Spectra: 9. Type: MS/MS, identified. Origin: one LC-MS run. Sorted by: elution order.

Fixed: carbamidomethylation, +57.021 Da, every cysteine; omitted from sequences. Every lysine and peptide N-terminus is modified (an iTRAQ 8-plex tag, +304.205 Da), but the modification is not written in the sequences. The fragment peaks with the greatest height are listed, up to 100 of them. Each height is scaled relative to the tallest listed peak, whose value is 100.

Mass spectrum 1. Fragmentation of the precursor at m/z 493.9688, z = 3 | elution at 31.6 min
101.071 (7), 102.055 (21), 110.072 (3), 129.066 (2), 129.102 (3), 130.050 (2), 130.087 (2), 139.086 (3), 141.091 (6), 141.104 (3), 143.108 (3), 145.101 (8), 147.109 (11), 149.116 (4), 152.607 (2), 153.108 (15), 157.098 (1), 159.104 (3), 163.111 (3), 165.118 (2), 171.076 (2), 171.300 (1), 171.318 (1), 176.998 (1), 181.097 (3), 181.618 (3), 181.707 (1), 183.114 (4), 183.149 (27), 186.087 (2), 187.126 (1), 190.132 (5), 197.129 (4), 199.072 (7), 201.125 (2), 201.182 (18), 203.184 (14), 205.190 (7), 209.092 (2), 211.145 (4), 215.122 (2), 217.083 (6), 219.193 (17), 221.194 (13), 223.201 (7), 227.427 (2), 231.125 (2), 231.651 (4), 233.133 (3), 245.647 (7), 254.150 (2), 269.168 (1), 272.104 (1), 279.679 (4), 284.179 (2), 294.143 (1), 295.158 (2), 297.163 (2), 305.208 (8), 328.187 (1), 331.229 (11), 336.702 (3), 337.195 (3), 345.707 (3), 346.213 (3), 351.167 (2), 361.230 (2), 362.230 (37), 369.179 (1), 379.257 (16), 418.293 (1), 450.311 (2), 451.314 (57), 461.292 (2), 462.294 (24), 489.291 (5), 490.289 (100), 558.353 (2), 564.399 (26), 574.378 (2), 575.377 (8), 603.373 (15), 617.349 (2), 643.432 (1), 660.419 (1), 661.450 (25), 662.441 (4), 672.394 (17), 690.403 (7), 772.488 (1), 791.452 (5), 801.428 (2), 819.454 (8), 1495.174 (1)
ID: GQISEPLK 0.99
Peak annotations: 101.071 [Imm-Q], 102.055 [Imm-E], 305.208 [cleaved tag], 331.229 [y3^2], 362.230 [b1], 451.314 [y1], 462.294 [a2], 490.289 [b2], 564.399 [y2], 575.377 [a3], 603.373 [b3], 661.450 [y3], 672.394 [b4-H2O], 690.403 [b4], 772.488 [y4-H2O], 801.428 [b5-H2O]

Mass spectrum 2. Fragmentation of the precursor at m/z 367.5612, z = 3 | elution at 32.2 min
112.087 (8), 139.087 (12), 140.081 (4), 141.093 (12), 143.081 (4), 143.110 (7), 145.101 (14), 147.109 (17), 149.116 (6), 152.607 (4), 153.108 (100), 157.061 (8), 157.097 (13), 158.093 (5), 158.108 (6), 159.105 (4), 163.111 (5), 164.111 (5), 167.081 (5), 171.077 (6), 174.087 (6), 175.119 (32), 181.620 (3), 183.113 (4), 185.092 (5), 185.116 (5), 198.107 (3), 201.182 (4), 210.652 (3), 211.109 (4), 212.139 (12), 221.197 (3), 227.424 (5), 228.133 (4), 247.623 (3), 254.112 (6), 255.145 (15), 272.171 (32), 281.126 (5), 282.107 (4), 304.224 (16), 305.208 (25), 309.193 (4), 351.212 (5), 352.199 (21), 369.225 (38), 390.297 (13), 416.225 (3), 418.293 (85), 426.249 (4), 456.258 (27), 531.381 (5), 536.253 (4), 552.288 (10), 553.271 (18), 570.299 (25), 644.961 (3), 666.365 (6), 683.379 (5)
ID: LLNSPPR 0.95
Peak annotations: 112.087 [Imm-R-NH3], 157.097 [internal SP-CO], 158.093 [y1-NH3], 167.081 [internal SP-H2O], 175.119 [y1], 185.092 [internal SP], 185.116 [y3^2], 228.133 [internal LN], 255.145 [y2-NH3], 272.171 [y2], 351.212 [y3-H2O], 352.199 [y3-NH3], 369.225 [y3], 390.297 [a1], 418.293 [b1], 456.258 [y4], 531.381 [b2], 552.288 [y5-H2O], 553.271 [y5-NH3], 570.299 [y5], 683.379 [y6]

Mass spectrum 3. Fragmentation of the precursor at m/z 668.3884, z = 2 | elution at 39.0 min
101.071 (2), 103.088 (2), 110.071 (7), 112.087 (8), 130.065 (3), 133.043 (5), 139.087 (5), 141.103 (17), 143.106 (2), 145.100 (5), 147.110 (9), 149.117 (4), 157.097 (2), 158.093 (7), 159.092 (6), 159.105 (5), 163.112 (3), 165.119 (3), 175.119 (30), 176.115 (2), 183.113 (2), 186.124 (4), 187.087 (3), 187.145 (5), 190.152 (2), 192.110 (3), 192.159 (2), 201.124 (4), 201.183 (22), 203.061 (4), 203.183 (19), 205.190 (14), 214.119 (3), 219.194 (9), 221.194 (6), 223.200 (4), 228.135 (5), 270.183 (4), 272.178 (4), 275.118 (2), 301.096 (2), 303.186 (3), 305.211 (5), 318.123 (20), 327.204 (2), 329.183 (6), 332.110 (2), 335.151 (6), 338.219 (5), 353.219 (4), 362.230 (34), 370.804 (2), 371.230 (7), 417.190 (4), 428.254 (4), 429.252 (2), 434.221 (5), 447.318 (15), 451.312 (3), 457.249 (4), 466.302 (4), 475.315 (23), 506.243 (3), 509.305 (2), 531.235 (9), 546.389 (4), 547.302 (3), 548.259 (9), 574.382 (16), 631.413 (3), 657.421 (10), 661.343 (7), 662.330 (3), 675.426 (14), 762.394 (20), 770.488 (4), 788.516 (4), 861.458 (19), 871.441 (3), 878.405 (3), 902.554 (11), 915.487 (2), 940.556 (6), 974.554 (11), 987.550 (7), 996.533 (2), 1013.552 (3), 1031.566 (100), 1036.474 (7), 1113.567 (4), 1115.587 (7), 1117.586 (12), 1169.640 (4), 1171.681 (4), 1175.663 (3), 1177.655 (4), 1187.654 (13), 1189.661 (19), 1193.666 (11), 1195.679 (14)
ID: GLVTINVCR 0.99
Peak annotations: 112.087 [Imm-R-NH3], 133.043 [Imm-C(cam)], 158.093 [y1-NH3], 175.119 [y1], 305.211 [cleaved tag], 318.123 [y2-NH3], 327.204 [internal INV], 329.183 [internal TIN], 335.151 [y2], 362.230 [b1], 417.190 [y3-NH3], 434.221 [y3], 447.318 [a2], 475.315 [b2], 531.235 [y4-NH3], 546.389 [a3], 548.259 [y4], 574.382 [b3], 657.421 [b4-H2O], 661.343 [y5], 675.426 [b4], 762.394 [y6], 788.516 [b5], 861.458 [y7], 902.554 [b6], 974.554 [y8]

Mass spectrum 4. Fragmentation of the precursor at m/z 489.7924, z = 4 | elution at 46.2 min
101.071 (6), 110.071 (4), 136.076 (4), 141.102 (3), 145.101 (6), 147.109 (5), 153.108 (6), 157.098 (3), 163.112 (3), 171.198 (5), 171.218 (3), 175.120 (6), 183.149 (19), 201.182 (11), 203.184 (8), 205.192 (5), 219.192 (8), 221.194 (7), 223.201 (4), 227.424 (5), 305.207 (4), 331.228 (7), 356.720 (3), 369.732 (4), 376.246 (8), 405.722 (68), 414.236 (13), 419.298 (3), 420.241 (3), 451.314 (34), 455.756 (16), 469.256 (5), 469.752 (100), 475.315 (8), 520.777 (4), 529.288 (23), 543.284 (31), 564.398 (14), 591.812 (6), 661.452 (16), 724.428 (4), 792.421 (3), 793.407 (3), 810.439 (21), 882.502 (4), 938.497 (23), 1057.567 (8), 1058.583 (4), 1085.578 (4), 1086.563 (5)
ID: RFSDQFPLPLK 0.99
Peak annotations: 101.071 [Imm-Q], 331.228 [y3^2], 405.722 [b4^2], 451.314 [y1], 469.752 [b5^2], 543.284 [b6^2], 564.398 [y2], 591.812 [b7^2], 661.452 [y3], 792.421 [b4-H2O], 793.407 [b4-NH3], 810.439 [b4], 938.497 [b5]

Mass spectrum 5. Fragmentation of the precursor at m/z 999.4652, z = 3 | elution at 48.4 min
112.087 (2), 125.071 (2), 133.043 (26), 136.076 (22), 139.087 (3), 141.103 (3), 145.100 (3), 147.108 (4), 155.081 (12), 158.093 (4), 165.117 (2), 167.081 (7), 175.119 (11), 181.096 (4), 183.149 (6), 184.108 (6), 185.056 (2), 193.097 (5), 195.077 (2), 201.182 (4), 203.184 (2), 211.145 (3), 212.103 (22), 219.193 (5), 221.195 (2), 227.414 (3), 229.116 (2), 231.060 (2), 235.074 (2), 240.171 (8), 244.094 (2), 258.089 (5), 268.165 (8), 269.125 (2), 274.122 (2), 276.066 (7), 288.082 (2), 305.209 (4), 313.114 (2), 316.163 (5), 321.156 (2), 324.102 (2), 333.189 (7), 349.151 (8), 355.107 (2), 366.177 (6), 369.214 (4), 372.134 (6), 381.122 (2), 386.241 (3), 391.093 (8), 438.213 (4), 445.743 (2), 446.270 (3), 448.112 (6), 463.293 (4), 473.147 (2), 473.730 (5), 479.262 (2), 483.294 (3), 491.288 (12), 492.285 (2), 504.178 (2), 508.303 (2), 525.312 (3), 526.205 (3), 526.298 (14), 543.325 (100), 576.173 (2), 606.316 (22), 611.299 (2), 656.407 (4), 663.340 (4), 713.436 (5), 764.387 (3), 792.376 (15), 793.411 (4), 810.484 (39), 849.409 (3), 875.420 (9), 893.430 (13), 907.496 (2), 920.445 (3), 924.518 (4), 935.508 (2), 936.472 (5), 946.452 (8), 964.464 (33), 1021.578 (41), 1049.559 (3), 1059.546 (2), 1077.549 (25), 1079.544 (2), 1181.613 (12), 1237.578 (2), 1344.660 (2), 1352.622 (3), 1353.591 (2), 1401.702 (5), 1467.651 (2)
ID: WDGETAICDDGAGYCPNPGIPLGTR 0.99
Peak annotations: 112.087 [Imm-R-NH3], 133.043 [Imm-C(cam)], 136.076 [Imm-Y], 155.081 [internal PG], 158.093 [y1-NH3], 175.119 [y1], 183.149 [internal IP-CO], 184.108 [internal PN-CO], 211.145 [internal IP], 212.103 [internal PN], 231.060 [internal DD], 244.094 [internal DGA], 258.089 [internal CP], 268.165 [internal PGI], 269.125 [internal NPG], 274.122 [internal IC], 276.066 [internal CD], 288.082 [internal DDG], 316.163 [y3-NH3], 324.102 [internal YC], 333.189 [y3], 349.151 [internal GAGY], 366.177 [internal PNPG], 369.214 [internal PLGT], 372.134 [internal CPN], 381.122 [internal GYC], 391.093 [internal CDD], 446.270 [y4], 448.112 [internal CDDG], 463.293 [a1], 479.262 [internal PNPGI], 491.288 [b1], 504.178 [internal ICDD], 525.312 [y5-H2O], 526.298 [y5-NH3], 543.325 [y5], 606.316 [b2], 656.407 [y6], 663.340 [b3], 713.436 [y7], 764.387 [a4], 792.376 [b4], 810.484 [y8], 875.420 [b5-H2O], 893.430 [b5], 907.496 [y9-NH3], 924.518 [y9], 936.472 [a6], 946.452 [b6-H2O], 964.464 [b6], 1021.578 [y10], 1049.559 [a7], 1059.546 [b7-H2O], 1077.549 [b7], 1181.613 [y11], 1237.578 [b8], 1344.660 [y12], 1352.622 [b9], 1401.702 [y13], 1467.651 [b10]

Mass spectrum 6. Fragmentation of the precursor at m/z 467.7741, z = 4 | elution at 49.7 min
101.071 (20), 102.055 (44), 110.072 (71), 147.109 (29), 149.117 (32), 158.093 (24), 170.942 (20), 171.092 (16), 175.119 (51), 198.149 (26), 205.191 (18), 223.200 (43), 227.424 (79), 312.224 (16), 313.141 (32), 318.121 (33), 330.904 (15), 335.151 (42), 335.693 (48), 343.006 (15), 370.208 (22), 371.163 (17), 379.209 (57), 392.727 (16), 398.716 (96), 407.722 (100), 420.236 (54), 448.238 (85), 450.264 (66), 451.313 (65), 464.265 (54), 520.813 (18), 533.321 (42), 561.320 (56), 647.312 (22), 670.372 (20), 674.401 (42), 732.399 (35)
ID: DIHSGLIGPLLICR 0.99
Peak annotations: 110.072 [Imm-H], 158.093 [y1-NH3], 175.119 [y1], 318.121 [y2-NH3], 335.151 [y2], 335.693 [b3^2], 370.208 [b4-H2O^2], 379.209 [b4^2], 398.716 [b5-H2O^2], 407.722 [b5^2], 420.236 [b1], 448.238 [y3], 464.265 [b6^2], 520.813 [b7^2], 533.321 [b2], 561.320 [y4], 670.372 [b3], 674.401 [y5]

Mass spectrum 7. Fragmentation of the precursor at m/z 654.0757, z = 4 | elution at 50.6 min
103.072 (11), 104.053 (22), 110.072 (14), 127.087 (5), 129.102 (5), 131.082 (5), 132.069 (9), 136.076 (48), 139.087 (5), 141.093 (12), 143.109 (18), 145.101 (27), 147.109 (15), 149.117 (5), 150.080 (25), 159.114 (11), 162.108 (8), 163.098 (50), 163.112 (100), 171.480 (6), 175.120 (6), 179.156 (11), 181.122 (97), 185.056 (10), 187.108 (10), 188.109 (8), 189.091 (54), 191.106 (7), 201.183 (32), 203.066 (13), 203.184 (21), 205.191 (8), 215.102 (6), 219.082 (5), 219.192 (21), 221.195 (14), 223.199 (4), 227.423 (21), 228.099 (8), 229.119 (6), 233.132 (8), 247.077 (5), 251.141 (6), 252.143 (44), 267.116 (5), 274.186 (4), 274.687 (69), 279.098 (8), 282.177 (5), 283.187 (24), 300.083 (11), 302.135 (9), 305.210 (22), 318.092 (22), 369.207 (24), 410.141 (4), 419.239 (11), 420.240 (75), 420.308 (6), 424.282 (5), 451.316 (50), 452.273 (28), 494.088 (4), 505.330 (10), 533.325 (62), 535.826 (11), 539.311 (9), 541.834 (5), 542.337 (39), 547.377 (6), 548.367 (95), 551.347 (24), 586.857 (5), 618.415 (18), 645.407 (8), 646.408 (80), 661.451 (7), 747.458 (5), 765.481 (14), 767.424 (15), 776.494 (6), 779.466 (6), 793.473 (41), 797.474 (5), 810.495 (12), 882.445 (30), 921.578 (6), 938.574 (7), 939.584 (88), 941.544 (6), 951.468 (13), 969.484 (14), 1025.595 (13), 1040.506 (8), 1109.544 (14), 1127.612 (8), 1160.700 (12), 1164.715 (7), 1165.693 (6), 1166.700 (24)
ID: FSDLDSASVDSDMYDLPK 0.99
Peak annotations: 104.053 [Imm-M], 136.076 [Imm-Y], 274.687 [y2^2], 300.083 [internal DSD-H2O], 302.135 [internal SVD], 305.210 [cleaved tag], 318.092 [internal DSD], 424.282 [a1], 451.316 [y1], 452.273 [b1], 539.311 [b2], 548.367 [y2], 661.451 [y3], 767.424 [b4], 882.445 [b5], 951.468 [b6-H2O], 969.484 [b6], 1040.506 [b7], 1109.544 [b8-H2O]

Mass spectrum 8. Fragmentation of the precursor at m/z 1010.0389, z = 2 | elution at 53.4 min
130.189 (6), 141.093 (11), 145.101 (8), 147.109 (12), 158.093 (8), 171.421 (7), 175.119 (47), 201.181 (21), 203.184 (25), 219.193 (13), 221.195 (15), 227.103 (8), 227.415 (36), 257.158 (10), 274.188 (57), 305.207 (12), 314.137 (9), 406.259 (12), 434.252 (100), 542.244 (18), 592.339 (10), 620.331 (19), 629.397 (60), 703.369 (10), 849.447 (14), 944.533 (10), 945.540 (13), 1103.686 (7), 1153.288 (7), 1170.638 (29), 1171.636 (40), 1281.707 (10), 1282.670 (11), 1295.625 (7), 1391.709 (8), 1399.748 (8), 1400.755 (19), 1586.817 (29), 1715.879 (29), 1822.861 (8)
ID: EWTQPESLDLLEVR 0.99
Peak annotations: 158.093 [y1-NH3], 175.119 [y1], 227.103 [internal PE], 257.158 [y2-NH3], 274.188 [y2], 314.137 [internal PES], 406.259 [a1], 434.252 [b1], 542.244 [internal PESLD], 592.339 [a2], 620.331 [b2], 629.397 [y5], 703.369 [b3-H2O], 849.447 [b4], 944.533 [y8], 1170.638 [y10], 1171.636 [y10+i], 1399.748 [y12]

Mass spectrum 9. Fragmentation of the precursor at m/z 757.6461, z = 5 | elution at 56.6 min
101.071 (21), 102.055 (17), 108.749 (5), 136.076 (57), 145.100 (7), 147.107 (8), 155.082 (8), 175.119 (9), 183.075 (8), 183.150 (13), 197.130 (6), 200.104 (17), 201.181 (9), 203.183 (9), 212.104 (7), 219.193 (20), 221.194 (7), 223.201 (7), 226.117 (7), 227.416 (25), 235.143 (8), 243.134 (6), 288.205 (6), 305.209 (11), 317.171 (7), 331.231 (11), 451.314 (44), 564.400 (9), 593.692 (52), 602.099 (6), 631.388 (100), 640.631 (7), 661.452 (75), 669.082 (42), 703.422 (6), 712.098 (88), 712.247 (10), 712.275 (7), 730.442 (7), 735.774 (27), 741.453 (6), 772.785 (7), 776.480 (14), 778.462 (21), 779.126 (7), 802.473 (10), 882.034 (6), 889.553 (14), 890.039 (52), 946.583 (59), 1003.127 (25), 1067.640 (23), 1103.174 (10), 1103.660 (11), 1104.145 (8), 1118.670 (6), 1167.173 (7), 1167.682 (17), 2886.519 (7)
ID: KGIIRPGTAFELLEAQAATGYVIDPIK 0.90
Peak annotations: 101.071 [Imm-Q], 102.055 [Imm-E], 136.076 [Imm-Y], 155.082 [internal PG], 200.104 [internal AQ], 243.134 [internal EL], 305.209 [cleaved tag], 331.231 [y3^2], 451.314 [y1], 564.400 [y2], 593.692 [b11^3], 631.388 [b12^3], 661.452 [y3], 669.082 [b13^3], 712.098 [b14^3], 735.774 [b15^3], 776.480 [y4], 778.462 [b16^3], 889.553 [y5], 890.039 [b11^2], 946.583 [b12^2], 1003.127 [b13^2], 1067.640 [b14^2], 1103.174 [b15^2], 1167.173 [b16^2], 1167.682 [b16^2+i]

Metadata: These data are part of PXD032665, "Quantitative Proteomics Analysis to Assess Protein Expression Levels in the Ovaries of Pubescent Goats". Sample species: Capra hircus. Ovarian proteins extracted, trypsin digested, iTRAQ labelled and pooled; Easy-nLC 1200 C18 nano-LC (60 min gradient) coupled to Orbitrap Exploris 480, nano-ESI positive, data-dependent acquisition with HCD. Recorded for this sample: strain: Anhui white goat; material: ovary; itraq mix: prepubertal and pubertal ovaries. Digestion of the proteins employed trypsin.